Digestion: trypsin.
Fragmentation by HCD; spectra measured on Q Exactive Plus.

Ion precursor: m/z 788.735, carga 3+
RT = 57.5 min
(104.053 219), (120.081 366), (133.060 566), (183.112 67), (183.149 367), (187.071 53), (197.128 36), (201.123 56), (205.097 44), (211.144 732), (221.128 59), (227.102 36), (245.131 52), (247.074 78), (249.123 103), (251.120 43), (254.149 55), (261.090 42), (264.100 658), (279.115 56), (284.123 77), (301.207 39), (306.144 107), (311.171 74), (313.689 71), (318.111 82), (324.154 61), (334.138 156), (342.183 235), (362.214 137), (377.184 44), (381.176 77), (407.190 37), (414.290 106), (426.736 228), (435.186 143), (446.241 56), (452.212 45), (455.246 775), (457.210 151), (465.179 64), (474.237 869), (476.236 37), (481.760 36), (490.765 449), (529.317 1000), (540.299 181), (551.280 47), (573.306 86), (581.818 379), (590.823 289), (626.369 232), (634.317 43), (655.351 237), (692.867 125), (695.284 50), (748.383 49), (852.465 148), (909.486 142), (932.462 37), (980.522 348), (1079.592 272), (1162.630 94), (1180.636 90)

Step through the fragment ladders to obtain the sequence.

The precursor at m/z 788.735, charge 3+, has a neutral mass of 2363.183 Da.

y series, read from the C-terminus, starting from water plus a proton (19.018):
y1 133.060: +114.042 = N
y2 264.100: +131.040 = M
y3 377.184: +113.084 = L/I
y4 474.237: +97.053 = P
y5 573.306: +99.069 = V
How far from the last y ion to MH+? 1790.88 = an unread stretch

b-ion ladder, read starting at the N-terminus, from a single proton (1.007):
b1 301.207: +300.200 = A with the terminal +229.16
b2 414.290: +113.083 = L/I
b3 529.317: +115.027 = D
b4 626.369: +97.052 = P
b6 852.465: +226.096 = a gap that could be E + P
b7 909.486: +57.021 = G
b8 980.522: +71.036 = A
b9 1079.592: +99.070 = V
b10 1180.636: +101.044 = T

Given the precursor mass, the b ion at 1180.636 and the y ion at 573.306 break bonds that are 611.26 apart: an unread stretch

Combined: [TMT6plex]-ALDP{226.096}GAVT{611.26}VPLMN. These steps give only the mass of each gap. Any L could be I.

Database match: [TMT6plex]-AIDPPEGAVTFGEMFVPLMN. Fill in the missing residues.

PE weighs 226.095, for the gap of 226.096.
FGEMF weighs 611.241, for the gap of 611.26.
Whole peptide: calculated 2363.174 Da, measured 2363.183.

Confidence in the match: 99%
Ions assigned:
133.06 → y1
264.10 → y2
377.18 → y3
474.24 → y4
573.31 → y5
301.21 → b1
414.29 → b2
529.32 → b3
626.37 → b4
852.47 → b6
909.49 → b7
980.52 → b8
1079.59 → b9
1180.64 → b10
247.07 → y2-NH3
457.21 → y4-NH3
1162.63 → b10-H2O
183.11 → int VT-H2O
183.15 → int PL-CO
187.07 → int EG
197.13 → int VP
201.12 → int VT
205.10 → int FG
211.14 → int PL
221.13 → int TF-CO
227.10 → int PE
245.13 → int LM
249.12 → int TF
251.12 → int MF-CO
261.09 → int EM
279.12 → int MF
284.12 → int PEG
306.14 → int TFG
318.11 → int GEM
324.15 → int PPE
334.14 → int FGE
342.18 → int PLM
381.18 → int PPEG
435.19 → int TFGE
452.21 → int PPEGA
465.18 → int FGEM
551.28 → int PPEGAV
104.05 → immonium M
120.08 → immonium F